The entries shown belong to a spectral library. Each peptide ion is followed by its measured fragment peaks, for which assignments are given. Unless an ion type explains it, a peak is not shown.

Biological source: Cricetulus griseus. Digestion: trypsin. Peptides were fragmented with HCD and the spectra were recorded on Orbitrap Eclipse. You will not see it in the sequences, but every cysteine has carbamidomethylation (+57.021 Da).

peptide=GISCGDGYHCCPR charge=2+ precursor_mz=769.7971
171.111[133] b2
175.118[54] y1
220.073[31] internal SC-CO
248.069[94] internal SC
258.143[54] b3
272.171[179] y2
333.084[31] internal CGD
420.116[96] internal SCGD
432.202[131] y3
475.191[168] b5
532.703[53] y8++
561.213[156] y9++
592.230[366] y4
632.218[39] y10-H2O++
632.716[72] y10-NH3++
641.228[366] y10++
675.738[115] y11-H2O++
684.745[999] y11++
729.289[450] y5
741.292[55] y12++
760.791[149] precursor-H2O++
892.351[97] y6
947.366[52] b9
949.372[363] y7
1064.402[147] y8
1107.394[44] b10
1121.417[368] y9
1281.456[136] y10
1368.479[257] y11
Confidence: 0.99

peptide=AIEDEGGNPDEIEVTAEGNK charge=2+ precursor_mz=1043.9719
157.133[182] a2
185.128[105] b2
245.076[25] internal ED
314.170[41] b3
318.176[118] y3
342.129[38] internal PDE
356.110[25] internal EDE-H2O
358.137[28] internal EGGN
374.120[26] internal EDE
429.199[91] b4
447.220[92] y4
455.212[30] internal PDEI
518.254[129] y5
558.236[52] b5
619.302[323] y6
651.312[36] y12++
672.286[60] b7
718.373[157] y7
769.301[81] b8-NH3
786.325[100] b8
829.410[28] y8-H2O
847.413[213] y8
960.492[127] y9
1035.451[36] precursor-NH3++
1089.537[66] y10
1127.439[37] b11
1204.559[57] y11
1283.621[64] y12-H2O
1284.588[42] y12-NH3
1301.616[999] y12
1369.585[29] b13
1415.671[82] y13
1472.686[117] y14
1529.704[255] y15
1658.762[38] y16
1773.777[33] y17
Confidence: 0.99

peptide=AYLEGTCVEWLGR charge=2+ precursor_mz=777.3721
175.118[132] y1
187.071[142] internal EG
207.112[569] a2
215.138[128] internal LE-CO
232.140[206] y2
235.107[673] b2
243.133[151] internal LE
345.223[128] y3
348.192[244] b3
530.258[60] y9-H2O++
531.301[188] y4
660.340[290] y5
759.406[194] y6
919.443[243] y7
1020.484[220] y8
1059.502[120] y9-H2O
1077.510[999] y9
1188.527[173] y10-H2O
1206.554[676] y10
1319.628[291] y11
Confidence: 0.99